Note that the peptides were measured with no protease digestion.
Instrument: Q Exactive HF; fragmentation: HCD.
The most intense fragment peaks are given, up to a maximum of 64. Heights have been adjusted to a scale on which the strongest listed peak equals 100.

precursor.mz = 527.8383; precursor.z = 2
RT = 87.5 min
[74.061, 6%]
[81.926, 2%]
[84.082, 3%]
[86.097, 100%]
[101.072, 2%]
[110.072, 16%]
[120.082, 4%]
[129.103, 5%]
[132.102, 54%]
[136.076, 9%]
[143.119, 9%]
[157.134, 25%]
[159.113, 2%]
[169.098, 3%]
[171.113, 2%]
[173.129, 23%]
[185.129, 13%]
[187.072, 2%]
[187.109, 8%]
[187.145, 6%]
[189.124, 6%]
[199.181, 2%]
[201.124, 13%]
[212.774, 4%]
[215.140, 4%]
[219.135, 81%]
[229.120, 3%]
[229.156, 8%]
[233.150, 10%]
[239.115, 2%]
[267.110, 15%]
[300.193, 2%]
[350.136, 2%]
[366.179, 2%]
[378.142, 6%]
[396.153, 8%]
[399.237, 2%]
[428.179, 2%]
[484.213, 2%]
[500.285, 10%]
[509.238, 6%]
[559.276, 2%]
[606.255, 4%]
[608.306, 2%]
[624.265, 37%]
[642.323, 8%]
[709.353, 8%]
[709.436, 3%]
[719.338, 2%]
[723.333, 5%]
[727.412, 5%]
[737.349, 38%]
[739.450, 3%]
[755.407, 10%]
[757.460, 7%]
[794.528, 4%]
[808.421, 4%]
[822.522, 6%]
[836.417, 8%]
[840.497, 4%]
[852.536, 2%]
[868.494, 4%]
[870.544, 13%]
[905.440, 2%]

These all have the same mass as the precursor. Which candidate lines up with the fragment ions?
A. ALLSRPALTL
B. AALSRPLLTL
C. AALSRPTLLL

Candidate A.

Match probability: 99%
Fragment matches: 132.102 y1, 233.150 y2, 757.460 y7, 870.544 y8, 185.129 b2, 709.436 b7, 822.522 b8, 215.140 y2-H2O, 739.450 y7-H2O, 852.536 y8-H2O, 157.134 a2, 794.528 a8, 74.061 T immonium, 86.097 L/I immonium